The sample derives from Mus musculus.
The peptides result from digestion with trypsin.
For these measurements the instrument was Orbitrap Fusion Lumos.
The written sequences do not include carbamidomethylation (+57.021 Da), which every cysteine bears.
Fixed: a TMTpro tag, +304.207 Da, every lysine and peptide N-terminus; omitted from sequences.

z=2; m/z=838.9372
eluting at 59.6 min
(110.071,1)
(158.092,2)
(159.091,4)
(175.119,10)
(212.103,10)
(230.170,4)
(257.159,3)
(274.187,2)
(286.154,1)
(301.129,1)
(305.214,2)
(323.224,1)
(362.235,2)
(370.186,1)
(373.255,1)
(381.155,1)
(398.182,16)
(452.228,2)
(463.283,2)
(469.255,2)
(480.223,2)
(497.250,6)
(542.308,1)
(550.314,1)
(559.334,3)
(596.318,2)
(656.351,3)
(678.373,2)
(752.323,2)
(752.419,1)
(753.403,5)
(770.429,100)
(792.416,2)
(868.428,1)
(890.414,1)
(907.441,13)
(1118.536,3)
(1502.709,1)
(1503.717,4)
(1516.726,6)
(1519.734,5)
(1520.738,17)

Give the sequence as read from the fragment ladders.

Neutral mass 1675.860 Da (precursor m/z 838.9372, 2+).

For the y series, read from the C-terminus and start from water plus a proton (19.018):
y1 175.119: +156.101 = R
y2 274.187: +99.068 = V
y3 373.255: +99.068 = V
y4 559.334: +186.079 = W
y6 770.429: +211.095 = perhaps N + P (order unknown)
MH+ exceeds the last y ion by 906.44, corresponding to unidentified residues

Stepping through the b ions from the N-terminus, beginning from a proton (1.007):
b1 362.235: +361.228 = G with the terminal +304.21
b2 463.283: +101.048 = T
b3 550.314: +87.031 = S
b4 678.373: +128.059 = Q
b5 792.416: +114.043 = N
b6 907.441: +115.025 = D
b8 1118.536: +211.095 = perhaps N + P (order unknown)

Partial sequence: GTSQND[211.095 Da]WVVR.

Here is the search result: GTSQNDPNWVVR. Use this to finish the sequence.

PN weighs 211.096, for the gap of 211.095.
Whole peptide: calculated 1675.860 Da, measured 1675.860.

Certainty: high, 99%
Fragment annotation: 175.119 y1 | 274.187 y2 | 373.255 y3 | 559.334 y4 | 770.429 y6 | 362.235 b1 | 463.283 b2 | 550.314 b3 | 678.373 b4 | 792.416 b5 | 907.441 b6 | 1118.536 b8 | 158.092 y1-NH3 | 257.159 y2-NH3 | 542.308 y4-NH3 | 656.351 y5-NH3 | 753.403 y6-NH3 | 868.428 y7-NH3 | 890.414 b6-NH3 | 212.103 int. PN | 286.154 int. WV | 301.129 int. NW | 398.182 int. PNW | 497.250 int. PNWV | 596.318 int. PNWVV | 159.091 imm(W) | 305.214 whole tag